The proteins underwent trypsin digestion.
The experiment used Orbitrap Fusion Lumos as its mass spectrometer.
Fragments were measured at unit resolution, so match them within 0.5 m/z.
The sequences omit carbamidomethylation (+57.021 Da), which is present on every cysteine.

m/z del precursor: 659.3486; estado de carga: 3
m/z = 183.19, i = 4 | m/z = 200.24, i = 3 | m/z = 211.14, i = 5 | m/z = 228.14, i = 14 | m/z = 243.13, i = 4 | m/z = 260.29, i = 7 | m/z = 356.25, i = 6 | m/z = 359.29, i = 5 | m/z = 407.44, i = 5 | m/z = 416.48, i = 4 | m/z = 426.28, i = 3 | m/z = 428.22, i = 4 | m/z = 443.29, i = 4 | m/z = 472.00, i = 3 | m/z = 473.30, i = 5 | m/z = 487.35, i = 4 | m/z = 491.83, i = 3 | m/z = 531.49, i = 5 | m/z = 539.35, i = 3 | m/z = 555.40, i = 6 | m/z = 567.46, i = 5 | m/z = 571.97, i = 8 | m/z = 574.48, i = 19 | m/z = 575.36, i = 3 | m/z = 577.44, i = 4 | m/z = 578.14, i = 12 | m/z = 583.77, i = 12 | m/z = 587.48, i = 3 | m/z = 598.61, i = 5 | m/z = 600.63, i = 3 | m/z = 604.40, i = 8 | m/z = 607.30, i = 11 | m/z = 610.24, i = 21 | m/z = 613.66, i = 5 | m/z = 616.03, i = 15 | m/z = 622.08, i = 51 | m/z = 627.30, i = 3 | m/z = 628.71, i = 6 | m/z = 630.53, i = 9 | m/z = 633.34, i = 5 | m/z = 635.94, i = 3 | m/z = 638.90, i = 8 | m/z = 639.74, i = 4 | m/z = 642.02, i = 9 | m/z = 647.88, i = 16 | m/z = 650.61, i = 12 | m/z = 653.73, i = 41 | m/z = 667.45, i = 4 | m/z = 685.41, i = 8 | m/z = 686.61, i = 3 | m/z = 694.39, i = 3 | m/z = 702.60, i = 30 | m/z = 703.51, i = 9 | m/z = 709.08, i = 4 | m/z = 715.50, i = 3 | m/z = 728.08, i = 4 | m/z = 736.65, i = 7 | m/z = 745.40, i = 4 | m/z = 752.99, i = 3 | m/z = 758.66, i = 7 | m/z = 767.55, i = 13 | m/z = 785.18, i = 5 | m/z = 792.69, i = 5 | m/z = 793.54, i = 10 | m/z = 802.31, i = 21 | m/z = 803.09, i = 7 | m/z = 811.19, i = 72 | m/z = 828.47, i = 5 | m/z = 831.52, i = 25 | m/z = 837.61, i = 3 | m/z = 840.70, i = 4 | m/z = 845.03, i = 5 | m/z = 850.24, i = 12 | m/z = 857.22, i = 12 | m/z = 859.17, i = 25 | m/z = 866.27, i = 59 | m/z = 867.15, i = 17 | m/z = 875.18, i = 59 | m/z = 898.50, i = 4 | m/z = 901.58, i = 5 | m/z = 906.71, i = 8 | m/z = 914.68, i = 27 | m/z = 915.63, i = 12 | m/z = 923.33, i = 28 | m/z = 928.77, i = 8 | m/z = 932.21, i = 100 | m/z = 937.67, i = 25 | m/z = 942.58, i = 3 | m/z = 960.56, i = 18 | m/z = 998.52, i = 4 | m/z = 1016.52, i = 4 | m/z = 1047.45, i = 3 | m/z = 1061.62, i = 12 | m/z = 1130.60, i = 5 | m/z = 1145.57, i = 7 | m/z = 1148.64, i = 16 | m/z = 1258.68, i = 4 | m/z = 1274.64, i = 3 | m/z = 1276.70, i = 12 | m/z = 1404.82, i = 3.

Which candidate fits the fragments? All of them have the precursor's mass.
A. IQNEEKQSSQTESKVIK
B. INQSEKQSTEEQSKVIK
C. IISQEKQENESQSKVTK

B; INQSEKQSTEEQSKVIK.

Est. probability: 99%
Annotated peaks: 200.24 [a2] | 211.14 [b2-NH3] | 228.14 [b2] | 260.29 [y2] | 356.25 [b3] | 359.29 [y3] | 443.29 [b4] | 487.35 [y4] | 531.49 [y9++] | 574.48 [y5] | 575.36 [y5 isotope] | 583.77 [y15+++] | 622.08 [y16+++] | 638.90 [y11++] | 653.73 [precursor-H2O+++] | 685.41 [y6-NH3] | 702.60 [y6] | 703.51 [y6 isotope] | 745.40 [b13++] | 767.55 [y13++] | 811.19 [y14++] | 828.47 [b7] | 831.52 [y7] | 859.17 [b15++] | 875.18 [y15++] | 898.50 [b8-NH3] | 906.71 [b16-H2O++] | 932.21 [y16++] | 942.58 [y8-H2O] | 960.56 [y8] | 998.52 [b9-H2O] | 1016.52 [b9] | 1061.62 [y9] | 1130.60 [y10-H2O] | 1145.57 [b10] | 1148.64 [y10] | 1258.68 [y11-H2O] | 1274.64 [b11] | 1276.70 [y11] | 1404.82 [y12]